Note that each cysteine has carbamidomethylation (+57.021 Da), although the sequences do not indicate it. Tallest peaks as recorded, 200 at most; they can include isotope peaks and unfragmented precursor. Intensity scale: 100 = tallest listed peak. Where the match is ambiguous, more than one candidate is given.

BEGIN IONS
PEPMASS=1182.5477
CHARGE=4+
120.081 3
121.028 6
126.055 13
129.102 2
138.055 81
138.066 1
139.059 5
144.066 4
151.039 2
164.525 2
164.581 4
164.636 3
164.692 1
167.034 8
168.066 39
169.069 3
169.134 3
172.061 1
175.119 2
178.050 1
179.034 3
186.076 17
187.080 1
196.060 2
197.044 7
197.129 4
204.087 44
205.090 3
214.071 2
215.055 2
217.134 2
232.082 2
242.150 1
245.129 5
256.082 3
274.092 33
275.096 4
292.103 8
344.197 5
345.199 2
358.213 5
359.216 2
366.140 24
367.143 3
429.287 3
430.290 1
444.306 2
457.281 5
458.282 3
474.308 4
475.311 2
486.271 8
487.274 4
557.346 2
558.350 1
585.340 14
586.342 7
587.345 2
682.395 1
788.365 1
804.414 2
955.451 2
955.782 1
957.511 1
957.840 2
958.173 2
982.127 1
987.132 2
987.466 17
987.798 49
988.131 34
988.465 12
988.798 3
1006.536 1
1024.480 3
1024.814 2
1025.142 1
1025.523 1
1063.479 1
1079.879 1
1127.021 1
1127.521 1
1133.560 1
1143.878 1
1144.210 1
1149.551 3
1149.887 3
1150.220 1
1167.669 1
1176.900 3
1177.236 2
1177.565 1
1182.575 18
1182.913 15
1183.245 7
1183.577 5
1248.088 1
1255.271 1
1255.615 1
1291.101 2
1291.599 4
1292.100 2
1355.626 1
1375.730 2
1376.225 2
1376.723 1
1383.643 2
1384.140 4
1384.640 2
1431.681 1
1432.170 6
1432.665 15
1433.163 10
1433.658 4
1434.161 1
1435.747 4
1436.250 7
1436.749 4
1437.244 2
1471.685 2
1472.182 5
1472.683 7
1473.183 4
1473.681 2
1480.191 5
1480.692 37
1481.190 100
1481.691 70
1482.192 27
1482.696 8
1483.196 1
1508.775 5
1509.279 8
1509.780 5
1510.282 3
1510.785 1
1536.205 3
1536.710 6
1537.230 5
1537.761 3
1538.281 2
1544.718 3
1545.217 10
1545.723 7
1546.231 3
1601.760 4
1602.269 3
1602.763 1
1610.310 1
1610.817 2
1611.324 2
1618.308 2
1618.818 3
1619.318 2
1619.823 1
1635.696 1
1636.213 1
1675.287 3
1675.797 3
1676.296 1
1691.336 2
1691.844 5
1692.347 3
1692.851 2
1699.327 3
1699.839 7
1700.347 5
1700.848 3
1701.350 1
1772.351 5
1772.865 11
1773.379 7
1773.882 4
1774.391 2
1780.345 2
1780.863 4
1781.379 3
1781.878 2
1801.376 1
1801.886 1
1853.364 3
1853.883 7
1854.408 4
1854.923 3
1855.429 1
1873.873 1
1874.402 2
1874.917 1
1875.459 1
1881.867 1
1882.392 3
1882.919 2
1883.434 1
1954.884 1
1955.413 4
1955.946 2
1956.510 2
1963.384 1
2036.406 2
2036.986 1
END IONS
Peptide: unassigned
Observed mass: 4726.162 Da

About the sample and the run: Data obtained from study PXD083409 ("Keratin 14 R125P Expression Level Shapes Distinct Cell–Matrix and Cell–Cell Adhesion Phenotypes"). Origin (species): Homo sapiens. The sample: material: integrin adhesion complexes from keratinocytes; time: 72 h culture; extract: DTBP-crosslinked integrin adhesion complex isolation, in-gel trypsin digestion. Protein cleavage by trypsin. The spectra were recorded on Q Exactive HF.